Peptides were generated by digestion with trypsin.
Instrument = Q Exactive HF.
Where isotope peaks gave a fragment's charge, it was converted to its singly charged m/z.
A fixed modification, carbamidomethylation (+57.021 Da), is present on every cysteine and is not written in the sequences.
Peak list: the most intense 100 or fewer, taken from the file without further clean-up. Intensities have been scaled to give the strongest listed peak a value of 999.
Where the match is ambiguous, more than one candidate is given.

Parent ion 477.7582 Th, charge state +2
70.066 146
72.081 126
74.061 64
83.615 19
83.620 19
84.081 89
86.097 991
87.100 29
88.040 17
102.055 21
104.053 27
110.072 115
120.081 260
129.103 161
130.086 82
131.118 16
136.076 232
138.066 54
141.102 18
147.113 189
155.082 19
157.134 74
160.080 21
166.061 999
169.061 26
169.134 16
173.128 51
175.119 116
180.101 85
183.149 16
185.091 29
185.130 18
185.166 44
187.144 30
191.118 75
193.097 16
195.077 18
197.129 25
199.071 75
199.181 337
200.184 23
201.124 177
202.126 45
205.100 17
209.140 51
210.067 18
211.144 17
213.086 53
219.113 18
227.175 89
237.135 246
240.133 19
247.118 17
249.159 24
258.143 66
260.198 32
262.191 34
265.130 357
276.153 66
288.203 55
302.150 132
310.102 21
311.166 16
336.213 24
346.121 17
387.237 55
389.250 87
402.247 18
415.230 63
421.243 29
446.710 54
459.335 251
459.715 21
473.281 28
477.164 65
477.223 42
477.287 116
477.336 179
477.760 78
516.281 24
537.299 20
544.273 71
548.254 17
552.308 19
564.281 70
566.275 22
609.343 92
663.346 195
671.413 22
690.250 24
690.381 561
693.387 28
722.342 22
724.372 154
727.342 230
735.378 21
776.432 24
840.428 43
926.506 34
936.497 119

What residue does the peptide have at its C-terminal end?
Residue: lysine (K).

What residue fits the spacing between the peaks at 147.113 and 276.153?
The gap comes to 129.040. The residue that fits is glutamate (E), residue mass 129.043.

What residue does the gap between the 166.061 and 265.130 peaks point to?
Spacing 99.069 -> valine (V), residue mass 99.068.

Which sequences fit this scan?
[+27.9949]-HVPGFIEK
How sure: 85%
Other contenders: something unlisted (prob. 15%)

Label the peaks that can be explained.
147.113: y(1); 276.153: y(2); 690.381: y(6); 166.061: b(1); 265.130: b(2); 566.275: b(5); 129.103: y(1)-H2O; 130.086: y(1)-NH3; 258.143: y(2)-H2O; 247.118: b(2)-H2O; 138.066: a(1); 237.135: a(2); 155.082: int(PG); 169.134: int(VP-CO); 197.129: int(VP); 302.150: int(PGF); 415.230: int(PGFI); 544.273: int(PGFIE); 70.066: imm. P; 72.081: imm. V; 84.081: imm. K-NH3; 86.097: imm. L/I; 102.055: imm. E; 110.072: imm. H; 120.081: imm. F; 87.100: imm. L/I M+1

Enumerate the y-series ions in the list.
y1, y2 and y6.

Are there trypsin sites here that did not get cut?
None.